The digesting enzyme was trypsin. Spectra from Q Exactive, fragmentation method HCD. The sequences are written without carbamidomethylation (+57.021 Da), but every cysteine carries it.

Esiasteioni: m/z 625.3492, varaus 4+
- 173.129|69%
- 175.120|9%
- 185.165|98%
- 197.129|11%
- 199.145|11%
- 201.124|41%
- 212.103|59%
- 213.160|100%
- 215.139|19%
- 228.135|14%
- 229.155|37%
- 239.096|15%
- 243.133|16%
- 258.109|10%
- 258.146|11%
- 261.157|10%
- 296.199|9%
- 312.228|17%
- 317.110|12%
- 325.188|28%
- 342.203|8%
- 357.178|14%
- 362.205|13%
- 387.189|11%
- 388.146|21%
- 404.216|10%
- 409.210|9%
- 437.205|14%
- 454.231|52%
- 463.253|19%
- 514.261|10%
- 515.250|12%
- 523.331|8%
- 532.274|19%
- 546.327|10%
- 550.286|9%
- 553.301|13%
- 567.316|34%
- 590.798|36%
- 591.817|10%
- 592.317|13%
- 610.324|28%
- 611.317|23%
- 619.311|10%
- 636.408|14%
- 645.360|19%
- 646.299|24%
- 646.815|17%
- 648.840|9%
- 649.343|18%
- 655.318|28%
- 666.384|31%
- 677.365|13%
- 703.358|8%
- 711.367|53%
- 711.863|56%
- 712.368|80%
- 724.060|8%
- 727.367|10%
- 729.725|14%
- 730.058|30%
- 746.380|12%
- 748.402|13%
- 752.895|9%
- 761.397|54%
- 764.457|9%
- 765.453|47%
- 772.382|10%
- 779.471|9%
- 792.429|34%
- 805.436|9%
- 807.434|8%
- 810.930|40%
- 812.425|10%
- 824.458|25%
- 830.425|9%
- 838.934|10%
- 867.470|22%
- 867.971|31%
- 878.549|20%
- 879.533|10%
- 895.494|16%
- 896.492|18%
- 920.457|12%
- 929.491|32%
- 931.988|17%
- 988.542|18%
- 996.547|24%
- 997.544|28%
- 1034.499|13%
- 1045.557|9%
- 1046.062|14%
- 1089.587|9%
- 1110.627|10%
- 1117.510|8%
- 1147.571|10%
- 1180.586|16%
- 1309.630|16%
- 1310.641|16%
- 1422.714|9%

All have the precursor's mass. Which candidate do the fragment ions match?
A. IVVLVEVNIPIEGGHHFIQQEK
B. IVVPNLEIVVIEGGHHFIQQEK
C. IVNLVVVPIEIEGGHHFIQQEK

B fits best.

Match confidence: secure
Fragment assignments: a2 185.165, b2 213.160, y2-H2O 258.146, internal-VVP 296.199, b3 312.228, internal-PNL 325.188, internal-EIV 342.203, internal-NLE 357.178, y3-NH3 387.189, y3 404.216, internal-PNLE 454.231, y4-H2O 514.261, y4-NH3 515.250, b5 523.331, y4 532.274, internal-PNLEI 567.316, y10 2+ 590.798, b6 636.408, y5 645.360, y11-NH3 2+ 646.815, y11 2+ 655.318, internal-PNLEIV 666.384, y12-NH3 2+ 703.358, y12 2+ 711.863, y12 2+ M+1 712.368, y19 3+ 729.725, y19 3+ M+1 730.058, y13 2+ 761.397, b7 765.453, y6 792.429, y14 2+ 810.930, y15 2+ 867.470, y15 2+ M+1 867.971, y7 929.491, y16 2+ 931.988, y17 2+ 988.542, y18 2+ 1045.557, y18 2+ M+1 1046.062, y10 1180.586, y11 1309.630, y11 M+1 1310.641, y12 1422.714